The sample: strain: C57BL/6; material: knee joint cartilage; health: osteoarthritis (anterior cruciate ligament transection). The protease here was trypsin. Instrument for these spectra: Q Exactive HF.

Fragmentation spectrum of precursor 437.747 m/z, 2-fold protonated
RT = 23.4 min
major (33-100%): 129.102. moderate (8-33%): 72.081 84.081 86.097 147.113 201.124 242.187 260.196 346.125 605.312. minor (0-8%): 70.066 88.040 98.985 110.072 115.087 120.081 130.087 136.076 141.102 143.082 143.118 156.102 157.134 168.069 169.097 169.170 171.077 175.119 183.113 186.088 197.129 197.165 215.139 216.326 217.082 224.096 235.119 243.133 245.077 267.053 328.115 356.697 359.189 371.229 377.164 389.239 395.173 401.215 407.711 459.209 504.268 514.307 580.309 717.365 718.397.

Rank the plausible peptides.
[Carbamidomethyl]-VLTDELK
Probability: 90%
Not ruled out: none found

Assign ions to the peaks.
72.081 V immonium | 84.081 K-NH3 immonium | 86.097 L/I immonium | 88.040 D immonium | 129.102 a1 | 130.087 y1-NH3 | 147.113 y1 | 197.129 LT-H2O internal | 215.139 LT internal | 217.082 TD internal | 242.187 a2 | 243.133 EL internal | 245.077 DE internal | 260.196 y2 | 328.115 TDE-H2O internal | 346.125 TDE internal | 371.229 b3 | 389.239 y3 | 459.209 LTDE internal | 504.268 y4 | 605.312 y5 | 718.397 y6

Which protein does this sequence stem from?
Transforming growth factor-beta-induced protein ig-h3 (Tgfbi, P82198), residues 180 to 186.

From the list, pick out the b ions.
b3.

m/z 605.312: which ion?
m/z: 605.312 | Ion: y5 | Description: the last 5 residues (TDELK), charge 1+

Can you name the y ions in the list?
y1, y2, y3, y4, y5 and y6.